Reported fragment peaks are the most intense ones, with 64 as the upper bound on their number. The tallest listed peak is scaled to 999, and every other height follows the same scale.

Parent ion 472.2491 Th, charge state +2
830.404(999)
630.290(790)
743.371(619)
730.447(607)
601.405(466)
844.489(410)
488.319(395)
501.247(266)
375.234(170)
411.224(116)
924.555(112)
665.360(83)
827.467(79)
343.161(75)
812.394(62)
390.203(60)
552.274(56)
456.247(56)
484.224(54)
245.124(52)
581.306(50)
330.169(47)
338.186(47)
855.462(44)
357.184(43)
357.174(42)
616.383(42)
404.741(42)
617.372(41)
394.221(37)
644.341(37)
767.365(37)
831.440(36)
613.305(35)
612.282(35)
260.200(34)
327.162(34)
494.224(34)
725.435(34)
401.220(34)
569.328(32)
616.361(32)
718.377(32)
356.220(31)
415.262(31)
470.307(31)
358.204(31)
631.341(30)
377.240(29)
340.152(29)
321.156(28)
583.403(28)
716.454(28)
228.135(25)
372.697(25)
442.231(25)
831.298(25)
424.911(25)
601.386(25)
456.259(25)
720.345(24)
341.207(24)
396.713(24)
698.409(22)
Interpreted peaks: 338.186 [y2 +YR]; 501.247 [y3 +Y]; 630.290 [y4 +E]; 743.371 [y5 +I]; 830.404 [y6 +S]; 321.156 [y2-NH3]; 484.224 [y3-NH3]; 612.282 [y4-H2O]; 812.394 [y6-H2O]; 330.169 [internal-SIE]
Sequence: ISIEYYR (prob. 99%)
Modifications: none; Monoisotopic mass: 942.4811 Da; Precursor mass error: +2.7 ppm; Intensity explained: 42%; Backbone bonds with an ion: 5 of 6; Taxon: Brucella abortus; Observed mass: 942.484 Da; Order not shown by the fragments: Y6-R7
Looks chimeric with: VNELILSR (2+, m/z 472.28): 343.161 [b3]; 375.234 [y3]; 456.247 [b4]; 488.319 [y4]; 569.328 [b5]; 601.405 [y5]; 730.447 [y6]; 844.489 [y7]

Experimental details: The sample was taken from Brucella abortus. Proteolysis was carried out with trypsin. Analysis was carried out on timsTOF Pro.